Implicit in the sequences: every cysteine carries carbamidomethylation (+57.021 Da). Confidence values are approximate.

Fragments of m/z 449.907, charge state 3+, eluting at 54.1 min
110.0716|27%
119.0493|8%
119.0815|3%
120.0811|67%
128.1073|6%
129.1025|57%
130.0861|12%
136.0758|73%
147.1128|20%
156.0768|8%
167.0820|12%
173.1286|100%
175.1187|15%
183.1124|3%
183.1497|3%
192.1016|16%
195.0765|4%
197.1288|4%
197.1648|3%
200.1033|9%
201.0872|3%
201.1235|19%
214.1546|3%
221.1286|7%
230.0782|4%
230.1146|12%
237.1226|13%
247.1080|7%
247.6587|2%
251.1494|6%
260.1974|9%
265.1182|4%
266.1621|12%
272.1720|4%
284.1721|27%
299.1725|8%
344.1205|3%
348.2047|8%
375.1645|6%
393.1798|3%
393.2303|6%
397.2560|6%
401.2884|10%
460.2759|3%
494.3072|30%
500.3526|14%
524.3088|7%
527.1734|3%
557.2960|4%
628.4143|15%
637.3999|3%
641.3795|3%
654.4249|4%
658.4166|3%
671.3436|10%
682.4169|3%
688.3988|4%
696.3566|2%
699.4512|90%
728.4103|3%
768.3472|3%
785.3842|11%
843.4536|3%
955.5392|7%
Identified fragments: y1 (147.1128), y2 (284.1721), y3 (397.2560), y4 (494.3072), y4^2 (247.6587), y5 (641.3795), y6 (728.4103), y8 (955.5392), b2 (265.1182), b3 (393.1798), y1-H2O (129.1025), y1-NH3 (130.0861), y2-H2O (266.1621), b2-H2O (247.1080), b3-H2O (375.1645), a2 (237.1226), int. PLH (348.2047), immonium H (110.0716), immonium F (120.0811), immonium Y (136.0758)
Suggested sequence: YTQLNSFPLHK (prob. 0.99)
Modifications: none
Formula: C63H94N16O17
Calculated mass: 1346.6983 Da
Matched intensity: 45%
From protein: Pre-mRNA-processing factor 19 (LOC101263464, A0A3Q7I8V0)
Location: 209-219
Organism: Solanum lycopersicum
Neutral mass: 1346.699 Da
Residues the ladder does not order: Y1-T2, L4-N5
Likely interfering peptide: TVAQVILR (2+, m/z 450.29): y1 (175.1187), b2 (201.1235), y3 (401.2884), y4 (500.3526), y5 (628.4143), y6 (699.4512)

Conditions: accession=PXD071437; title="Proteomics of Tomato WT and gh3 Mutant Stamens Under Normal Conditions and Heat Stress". The material is from Solanum lycopersicum. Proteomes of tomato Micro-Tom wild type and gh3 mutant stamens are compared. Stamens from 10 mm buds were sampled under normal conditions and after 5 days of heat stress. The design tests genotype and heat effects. Sample conditions: strain: Micro-Tom; material: stamens from 10 mm floral buds. The proteins underwent trypsin digestion. Instrument | Q Exactive.